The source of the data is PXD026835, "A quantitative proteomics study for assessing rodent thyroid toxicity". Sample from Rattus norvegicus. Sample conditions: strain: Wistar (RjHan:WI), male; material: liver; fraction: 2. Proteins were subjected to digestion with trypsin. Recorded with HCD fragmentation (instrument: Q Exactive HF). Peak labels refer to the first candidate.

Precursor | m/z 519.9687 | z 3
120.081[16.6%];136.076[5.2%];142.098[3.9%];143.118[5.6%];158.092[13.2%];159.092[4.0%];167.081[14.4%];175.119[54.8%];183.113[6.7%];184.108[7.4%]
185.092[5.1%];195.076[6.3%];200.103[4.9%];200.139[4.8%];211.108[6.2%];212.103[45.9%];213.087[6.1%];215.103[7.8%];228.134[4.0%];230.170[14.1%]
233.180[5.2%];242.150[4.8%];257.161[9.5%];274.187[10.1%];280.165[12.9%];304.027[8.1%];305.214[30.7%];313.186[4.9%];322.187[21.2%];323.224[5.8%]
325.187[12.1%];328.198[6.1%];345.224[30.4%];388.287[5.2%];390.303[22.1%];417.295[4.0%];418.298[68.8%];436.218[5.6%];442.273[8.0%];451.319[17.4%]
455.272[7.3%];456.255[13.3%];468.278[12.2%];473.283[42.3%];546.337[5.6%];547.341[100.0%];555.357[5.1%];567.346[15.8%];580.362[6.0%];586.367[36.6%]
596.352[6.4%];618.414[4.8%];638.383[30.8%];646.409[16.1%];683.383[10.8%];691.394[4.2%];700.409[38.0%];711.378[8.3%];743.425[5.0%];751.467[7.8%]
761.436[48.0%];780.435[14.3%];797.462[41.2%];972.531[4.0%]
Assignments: 175.119 = y1 +R; 274.187 = y2 +V; 345.224 = y3 +A; 473.283 = y4 +Q; 586.367 = y5 +I; 700.409 = y6 +N; 797.462 = y7 +P; 418.298 = b1 +(tmtpro)-L; 547.341 = b2 +E; 646.409 = b3 +V; 761.436 = b4 +D; 972.531 = b6 +PN; 158.092 = y1-NH3; 257.161 = y2-NH3; 328.198 = y3-NH3; 455.272 = y4-H2O; 456.255 = y4-NH3; 683.383 = y6-NH3; 780.435 = y7-NH3; 743.425 = b4-H2O; 390.303 = a1; 618.414 = a3; 184.108 = internal PN-CO; 185.092 = internal DP-CO; 200.103 = internal QA; 200.139 = internal NI-CO; 212.103 = internal PN; 213.087 = internal DP; 215.103 = internal VD; 228.134 = internal NI; 242.150 = internal IQ; 313.186 = internal IQA; 325.187 = internal PNI; 305.214 = cleaved tag
Leading candidate: (tmtpro)-LEVDPNIQAVR
Reliability: high
Chemical formula: C62[13C]7H117N17[15N]2O21 | Calculated monoisotopic mass: 1556.8847 Da | Intensity explained: 73%